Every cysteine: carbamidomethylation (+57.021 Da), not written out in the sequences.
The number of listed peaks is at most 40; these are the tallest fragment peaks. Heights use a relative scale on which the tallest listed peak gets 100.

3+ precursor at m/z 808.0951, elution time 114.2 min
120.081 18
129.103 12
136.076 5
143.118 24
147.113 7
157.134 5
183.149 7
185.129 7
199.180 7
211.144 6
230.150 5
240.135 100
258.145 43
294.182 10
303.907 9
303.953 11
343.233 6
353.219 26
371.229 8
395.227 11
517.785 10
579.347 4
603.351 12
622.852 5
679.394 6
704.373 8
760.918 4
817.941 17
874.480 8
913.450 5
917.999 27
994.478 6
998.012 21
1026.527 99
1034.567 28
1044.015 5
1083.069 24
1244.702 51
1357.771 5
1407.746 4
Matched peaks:
- 147.113: y1 +K
- 294.182: y2 +F
- 395.227: y3 +T
- 579.347: y5 +AI
- 603.351: y10++
- 1407.746: y12 +SD
- 704.373: y12++
- 760.918: y13++ +I
- 817.941: y14++ +N
- 874.480: y15++ +I
- 917.999: y16++ +S
- 998.012: y17++ +C
- 1026.527: y18++ +G
- 1083.069: y19++ +L
- 258.145: b3 +GSL
- 371.229: b4 +L
- 129.103: y1-H2O
- 240.135: b3-H2O
- 353.219: b4-H2O
- 913.450: b17-H2O++
- 230.150: a3
- 343.233: a4
- 157.134: internal AI-CO
- 185.129: internal AI
- 120.081: immonium F
Top candidate: GSLLGCSINISDIRDLEAITFK
Confidence in the match: 99%
Modified residues: only the fixed ones
Elemental formula: C105H176N28O35S
Monoisotopic mass: 2421.2574 Da
Precursor mass error: +2.5 ppm
Share of listed intensity explained: 73%
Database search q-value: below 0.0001
Protein: Calpain-1 catalytic subunit (Capn1, O35350)
Taxon: Mus musculus

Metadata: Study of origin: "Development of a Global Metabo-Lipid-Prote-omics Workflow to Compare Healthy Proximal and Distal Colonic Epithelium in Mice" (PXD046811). Sample organism: Mus musculus. Recorded for this sample: genotype: wild type; health: healthy. The protease here was trypsin. MS2 spectra: HCD, acquired on Q Exactive HF-X.